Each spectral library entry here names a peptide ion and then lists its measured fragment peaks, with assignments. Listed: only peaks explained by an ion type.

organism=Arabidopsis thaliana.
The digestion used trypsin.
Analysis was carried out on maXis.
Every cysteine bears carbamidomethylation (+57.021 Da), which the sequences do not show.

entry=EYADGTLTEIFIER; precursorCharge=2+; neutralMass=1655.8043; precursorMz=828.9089
  907.489	999 y7
  1020.570	718 y8
  806.435	509 y6
  1178.644	390 y10
  417.244	312 y3
  564.316	298 y4
  265.117	247 a2
  1293.670	210 y11
  677.397	207 y5
  1364.709	183 y12
//
Reliability: near certain